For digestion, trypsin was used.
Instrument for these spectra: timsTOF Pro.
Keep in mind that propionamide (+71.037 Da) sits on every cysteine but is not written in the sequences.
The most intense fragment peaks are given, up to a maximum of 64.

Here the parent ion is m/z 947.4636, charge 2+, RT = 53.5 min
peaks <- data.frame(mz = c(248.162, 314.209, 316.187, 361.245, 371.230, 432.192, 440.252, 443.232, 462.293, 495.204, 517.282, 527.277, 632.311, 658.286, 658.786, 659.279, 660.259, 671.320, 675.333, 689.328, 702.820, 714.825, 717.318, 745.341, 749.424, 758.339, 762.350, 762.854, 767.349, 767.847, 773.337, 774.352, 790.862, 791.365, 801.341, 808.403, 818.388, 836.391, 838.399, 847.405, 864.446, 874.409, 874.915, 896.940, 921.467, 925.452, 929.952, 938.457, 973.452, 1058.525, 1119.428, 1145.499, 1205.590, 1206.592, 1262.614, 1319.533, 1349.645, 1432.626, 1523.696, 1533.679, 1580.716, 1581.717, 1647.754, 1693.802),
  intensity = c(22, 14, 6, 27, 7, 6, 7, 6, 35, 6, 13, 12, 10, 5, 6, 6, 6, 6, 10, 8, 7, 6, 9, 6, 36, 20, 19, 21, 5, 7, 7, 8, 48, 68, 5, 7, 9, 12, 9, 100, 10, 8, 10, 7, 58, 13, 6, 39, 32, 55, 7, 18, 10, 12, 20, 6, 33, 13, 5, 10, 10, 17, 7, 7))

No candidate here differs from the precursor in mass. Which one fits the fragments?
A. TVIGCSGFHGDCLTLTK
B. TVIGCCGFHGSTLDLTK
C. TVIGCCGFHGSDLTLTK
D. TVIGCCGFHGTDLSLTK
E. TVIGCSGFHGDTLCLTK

A, i.e. TVIGCSGFHGDCLTLTK. Ion matches (b and y): 30 for A, 16 for B, 19 for C, 16 for D and 27 for E.

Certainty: high, 99%
Peak labels: y(15) 2+ at 847.405; y(14) 2+ isotope at 791.365; y(8) at 921.467; y(9) at 1058.525; y(14) 2+ at 790.862; precursor-H2O 2+ at 938.457; y(6) at 749.424; y(4) at 462.293; y(12) at 1349.645; b(9) at 973.452; y(3) at 361.245; y(2) at 248.162; y(13) 2+ isotope at 762.854; b(14)-H2O 2+ at 758.339; y(11) at 1262.614; y(13) 2+ at 762.350; b(11) at 1145.499; y(14) isotope at 1581.717; b(3) at 314.209; b(13) at 1432.626; b(8) at 836.391; y(10) isotope at 1206.592; b(14) at 1533.679; y(10) at 1205.590; b(6) at 632.311; b(16) 2+ isotope at 874.915; y(14) at 1580.716; y(7) at 864.446; y(12) 2+ at 675.333; y(15)-H2O 2+ at 838.399; b(8)-H2O at 818.388; b(16) 2+ at 874.409; b(7) at 689.328; b(14) 2+ isotope at 767.847; b(4) at 371.230; y(16) 2+ at 896.940; a(8) at 808.403; y(15) at 1693.802; int. IGCS at 432.192; int. TLT at 316.187; b(7)-H2O at 671.320; b(12) at 1319.533; y(13) at 1523.696; b(14) 2+ at 767.349